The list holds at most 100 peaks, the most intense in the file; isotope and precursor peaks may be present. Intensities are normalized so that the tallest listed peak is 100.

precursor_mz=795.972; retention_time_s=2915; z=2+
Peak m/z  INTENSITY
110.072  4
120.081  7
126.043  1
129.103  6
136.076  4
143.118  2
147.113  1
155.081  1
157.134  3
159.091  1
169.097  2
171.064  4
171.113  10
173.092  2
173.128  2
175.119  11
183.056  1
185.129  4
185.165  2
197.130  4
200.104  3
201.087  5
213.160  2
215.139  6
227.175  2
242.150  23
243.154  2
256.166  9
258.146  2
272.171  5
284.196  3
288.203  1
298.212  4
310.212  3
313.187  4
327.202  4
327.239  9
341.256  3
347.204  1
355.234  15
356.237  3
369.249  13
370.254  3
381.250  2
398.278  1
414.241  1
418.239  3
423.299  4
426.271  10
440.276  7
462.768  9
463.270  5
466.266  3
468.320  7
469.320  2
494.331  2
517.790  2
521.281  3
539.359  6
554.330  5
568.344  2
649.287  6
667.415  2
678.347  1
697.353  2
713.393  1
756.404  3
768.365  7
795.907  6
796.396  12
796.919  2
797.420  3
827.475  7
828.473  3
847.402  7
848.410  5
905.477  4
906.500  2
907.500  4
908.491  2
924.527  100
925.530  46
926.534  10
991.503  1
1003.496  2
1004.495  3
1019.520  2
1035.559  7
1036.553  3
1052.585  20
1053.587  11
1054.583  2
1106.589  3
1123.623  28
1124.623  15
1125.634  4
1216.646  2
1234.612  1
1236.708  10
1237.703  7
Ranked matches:
* VAALLAQPPQALAATR (0.99)
PTMs: none; Theoretical neutral mass: 1589.9253 Da; Intensity explained: 72%; Cleavages seen: 10 of 15; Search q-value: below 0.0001; Measured neutral mass: 1589.929 Da
Assigned peaks:
m/z 175.12: y1 +R
m/z 347.20: y3 +AT
m/z 418.24: y4 +A
m/z 827.48: y8
m/z 414.24: y8^2+
m/z 924.53: y9 +P
m/z 462.77: y9^2+
m/z 1052.59: y10 +Q
m/z 1123.62: y11 +A
m/z 1236.71: y12 +L
m/z 171.11: b2 +VA
m/z 242.15: b3 +A
m/z 355.23: b4 +L
m/z 468.32: b5 +L
m/z 539.36: b6 +A
m/z 667.42: b7 +Q
m/z 713.39: y7-NH3
m/z 907.50: y9-NH3
m/z 1035.56: y10-NH3
m/z 517.79: y10-H2O^2+
m/z 1106.59: y11-NH3
m/z 143.12: a2
m/z 327.24: a4
m/z 155.08: int(AT-H2O)
m/z 157.13: int(AL-CO)
m/z 173.09: int(AT)
m/z 185.13: int(AL)
m/z 200.10: int(AQ)
m/z 227.18: int(LL)
m/z 256.17: int(AAL)
m/z 298.21: int(ALL)
m/z 313.19: int(LAQ)
m/z 327.20: int(ALAA)
m/z 369.25: int(AALL)
m/z 426.27: int(LLAQ)
m/z 243.15: b3 isotope
m/z 356.24: b4 isotope
m/z 370.25: int(AALL) isotope
m/z 463.27: y9^2+ isotope
m/z 469.32: b5 isotope
m/z 828.47: y8 isotope
m/z 925.53: y9 isotope
m/z 926.53: y9 2nd isotope
m/z 1053.59: y10 isotope
m/z 1054.58: y10 2nd isotope
m/z 1124.62: y11 isotope
m/z 1125.63: y11 2nd isotope
m/z 1237.70: y12 isotope

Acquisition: Material from Frankia alni ACN14a was analysed. Conditions of this sample: strain: ACN14a. Proteolysis: trypsin. The experiment used Q Exactive as its mass spectrometer.